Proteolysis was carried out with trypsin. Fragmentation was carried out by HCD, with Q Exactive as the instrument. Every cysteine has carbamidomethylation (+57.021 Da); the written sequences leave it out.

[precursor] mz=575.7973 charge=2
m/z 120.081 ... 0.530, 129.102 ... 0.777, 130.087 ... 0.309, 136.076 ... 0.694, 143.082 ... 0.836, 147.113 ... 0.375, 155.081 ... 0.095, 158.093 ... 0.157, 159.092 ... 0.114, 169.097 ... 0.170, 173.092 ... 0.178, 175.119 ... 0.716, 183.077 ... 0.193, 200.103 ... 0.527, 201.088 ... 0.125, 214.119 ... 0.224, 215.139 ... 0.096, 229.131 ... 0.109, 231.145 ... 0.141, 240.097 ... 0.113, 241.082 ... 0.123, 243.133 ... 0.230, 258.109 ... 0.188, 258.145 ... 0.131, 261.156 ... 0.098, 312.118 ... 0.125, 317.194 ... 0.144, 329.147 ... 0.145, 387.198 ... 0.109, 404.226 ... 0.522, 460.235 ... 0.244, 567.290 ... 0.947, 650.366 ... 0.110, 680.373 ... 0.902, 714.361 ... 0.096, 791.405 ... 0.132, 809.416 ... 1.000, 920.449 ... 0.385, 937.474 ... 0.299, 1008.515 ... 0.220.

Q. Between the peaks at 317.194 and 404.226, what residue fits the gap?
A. Here the gap is 87.032, a match for serine (S) with its residue mass of 87.032.

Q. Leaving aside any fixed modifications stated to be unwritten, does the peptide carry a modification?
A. No, there is none to report.

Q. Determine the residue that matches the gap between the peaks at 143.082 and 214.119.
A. The residue matching the gap of 71.037 is alanine (A), residue mass 71.037.

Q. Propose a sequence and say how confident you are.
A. AAAQELYSAAR
Reliability: confident
Runners-up: none

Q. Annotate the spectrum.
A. [(175.119, "y1"), (317.194, "y3"), (404.226, "y4"), (567.290, "y5"), (680.373, "y6"), (809.416, "y7"), (937.474, "y8"), (1008.515, "y9"), (143.082, "b2"), (214.119, "b3"), (158.093, "y1-NH3"), (229.131, "y2-NH3"), (387.198, "y4-NH3"), (791.405, "y7-H2O"), (920.449, "y8-NH3"), (460.235, "y8-H2O(2+)"), (200.103, "internal AQ"), (215.139, "internal EL-CO"), (240.097, "internal QE-H2O"), (243.133, "internal EL"), (258.109, "internal QE"), (329.147, "internal AQE"), (136.076, "imm. Y")]

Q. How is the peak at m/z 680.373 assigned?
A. The signal at m/z 680.373 is annotated y6: the last 6 residues (LYSAAR), charge 1+.

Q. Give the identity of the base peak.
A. m/z 809.416 = y7; the last 7 residues (ELYSAAR), charge 1+.

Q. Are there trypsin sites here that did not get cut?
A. No missed sites.

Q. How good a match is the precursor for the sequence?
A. The mass error is +1.9 ppm, as the calculated m/z is 575.7962.